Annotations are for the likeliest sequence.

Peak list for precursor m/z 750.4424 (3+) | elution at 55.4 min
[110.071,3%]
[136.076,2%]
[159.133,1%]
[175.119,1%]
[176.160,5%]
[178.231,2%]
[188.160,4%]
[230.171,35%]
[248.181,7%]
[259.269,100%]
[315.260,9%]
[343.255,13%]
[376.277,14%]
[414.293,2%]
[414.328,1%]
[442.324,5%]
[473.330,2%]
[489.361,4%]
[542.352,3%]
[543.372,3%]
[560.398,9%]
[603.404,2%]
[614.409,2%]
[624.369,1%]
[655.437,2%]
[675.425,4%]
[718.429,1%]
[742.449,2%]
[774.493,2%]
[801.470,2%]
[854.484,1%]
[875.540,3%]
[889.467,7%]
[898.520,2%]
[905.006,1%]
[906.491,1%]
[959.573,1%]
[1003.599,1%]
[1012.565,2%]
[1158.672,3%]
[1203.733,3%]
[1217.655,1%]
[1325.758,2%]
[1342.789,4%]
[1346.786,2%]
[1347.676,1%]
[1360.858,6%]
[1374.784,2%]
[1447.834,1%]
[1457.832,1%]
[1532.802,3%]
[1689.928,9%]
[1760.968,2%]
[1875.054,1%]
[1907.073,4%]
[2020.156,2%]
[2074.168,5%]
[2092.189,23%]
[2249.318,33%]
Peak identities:
ion	m/z
cleaved tag	230.171
a1	315.260
b1	343.255
y1	376.277
a2	414.328
b2	442.324
y2	489.361
b3	543.372
y3	560.398
b4	614.409
y4	675.425
y5	774.493
y6	875.540
b6	889.467
y7	1003.599
a8	1346.786
y8	1360.858
b8	1374.784
b9-18	1457.832
b11	1689.928
b12	1760.968
y13	1907.073
precursor	2249.318
Suggested sequence: (+229.16)-LVTAC(+57.02)DK(+229.16)QTVDAIK(+229.16) 99%
Calculated monoisotopic mass: 2248.3069 Da
Precursor mass error: -0.7 ppm
Intensity explained: 46%
Bond coverage: 12 of 13
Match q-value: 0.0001
Source protein: Putative aminopeptidase YtoP (ytoP, O34924)
Residues: 341-354
Precursor neutral mass: 2248.305 Da
Order not shown by the fragments: C5-D6

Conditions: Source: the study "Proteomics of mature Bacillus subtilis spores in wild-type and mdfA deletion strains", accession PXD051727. The origin of the sample is Bacillus subtilis PY79. Experimental condition: strain: PY79; material: mature spores; extract: high pH reversed-phase peptide fraction; fraction: 5. Digestion of the proteins employed trypsin. The experiment used Orbitrap Fusion as its mass spectrometer.